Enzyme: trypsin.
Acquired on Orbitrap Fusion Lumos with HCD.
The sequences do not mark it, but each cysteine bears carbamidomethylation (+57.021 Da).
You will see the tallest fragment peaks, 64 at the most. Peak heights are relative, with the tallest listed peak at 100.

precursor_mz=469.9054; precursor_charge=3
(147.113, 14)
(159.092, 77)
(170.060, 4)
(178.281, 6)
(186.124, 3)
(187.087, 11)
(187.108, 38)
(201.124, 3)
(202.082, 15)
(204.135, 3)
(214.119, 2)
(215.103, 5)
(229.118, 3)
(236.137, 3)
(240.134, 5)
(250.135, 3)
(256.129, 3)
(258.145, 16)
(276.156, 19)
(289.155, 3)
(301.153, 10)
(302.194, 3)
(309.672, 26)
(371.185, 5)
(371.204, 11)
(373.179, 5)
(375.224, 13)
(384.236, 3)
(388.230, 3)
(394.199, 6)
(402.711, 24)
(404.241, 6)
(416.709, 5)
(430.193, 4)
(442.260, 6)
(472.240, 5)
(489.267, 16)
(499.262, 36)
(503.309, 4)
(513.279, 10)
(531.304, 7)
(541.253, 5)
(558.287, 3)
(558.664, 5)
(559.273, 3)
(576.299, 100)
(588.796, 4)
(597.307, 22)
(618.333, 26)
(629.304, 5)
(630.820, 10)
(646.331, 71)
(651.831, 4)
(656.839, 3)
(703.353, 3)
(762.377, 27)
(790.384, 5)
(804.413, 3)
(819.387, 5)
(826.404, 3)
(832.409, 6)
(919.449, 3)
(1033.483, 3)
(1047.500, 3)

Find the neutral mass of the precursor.
1406.694 Da [(m/z − 1.00728) × 3].

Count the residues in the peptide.
Residues: 11.

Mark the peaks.
y1 +K 147.113
y2 +E 276.156
y3 +V 375.224
y4 +N 489.267
y5 +S 576.299
y6 +W 762.377
y9^2+ +RQF 597.307
b2 +DV 215.103
b3 +R 371.204
b4 +Q 499.262
b4^2+ 250.135
b5 +F 646.331
b6 +W 832.409
b6^2+ 416.709
b7 +S 919.449
b8 +N 1033.483
y2-H2O 258.145
y4-NH3 472.240
y5-H2O 558.287
y5-NH3 559.273
y6-NH3^2+ 373.179
y9-NH3^2+ 588.796
b5-NH3 629.304
a2 187.108
a5 618.333
a6 804.413
NV-CO internal 186.124
VE-CO internal 201.124
SN internal 202.082
NV internal 214.119
VE internal 229.118
SNV internal 301.153
VRQ internal 384.236
SNVE internal 430.193
VRQF internal 531.304
Imm-W 159.092

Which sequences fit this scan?
1. DVRQFWSNVEK [firm]

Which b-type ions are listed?
b2, b3, b4, b5, b6, b7 and b8.

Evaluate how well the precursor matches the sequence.
Theoretical m/z = 469.9054, thus error = +0.1 ppm.

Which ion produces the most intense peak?
m/z 576.299 corresponds to y5, i.e. the last 5 residues (SNVEK), charge 1+.